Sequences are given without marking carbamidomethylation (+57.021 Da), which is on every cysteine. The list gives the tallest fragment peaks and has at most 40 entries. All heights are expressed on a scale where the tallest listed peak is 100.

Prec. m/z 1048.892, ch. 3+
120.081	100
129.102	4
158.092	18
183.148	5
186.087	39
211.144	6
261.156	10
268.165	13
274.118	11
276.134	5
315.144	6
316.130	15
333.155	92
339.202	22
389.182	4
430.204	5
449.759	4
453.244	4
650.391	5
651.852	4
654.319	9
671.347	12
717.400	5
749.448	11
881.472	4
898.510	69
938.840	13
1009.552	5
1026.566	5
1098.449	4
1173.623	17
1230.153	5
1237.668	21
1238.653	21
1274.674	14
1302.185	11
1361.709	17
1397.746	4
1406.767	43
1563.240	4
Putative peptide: NAFPLGAPTLVTSQATTLSTFQPANKLNKN - 90%
PTMs: none
Explained intensity: 84%
Taxon: Homo sapiens
Observed mass: 3143.654 Da
Residues the ladder does not order: N1-A2, L5-A7, P8-Q14, A15-L18, P23-N28, K29-N30
Fragment matches:
120.081: imm(F)
158.092: a2
183.148: int(PL-CO)
186.087: b2
211.144: int(PL)
261.156: y2
268.165: int(PLG)
276.134: int(FQ)
315.144: b3-H2O
316.130: b3-NH3
333.155: b3
339.202: int(PLGA)
430.204: b4
449.759: y8^2+
654.319: b7-NH3
671.347: b7
881.472: y8-NH3
898.510: y8
1009.552: y9-NH3
1026.566: y9
1173.623: y10
1237.668: y23^2+
1274.674: y11
1361.709: y12
1397.746: b14
1406.767: y27^2+

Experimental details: Sample species: Homo sapiens. Experimental condition: extract: K-GG peptide immunoprecipitation; dose: 5 mg protein input. Precursor fragmentation: HCD.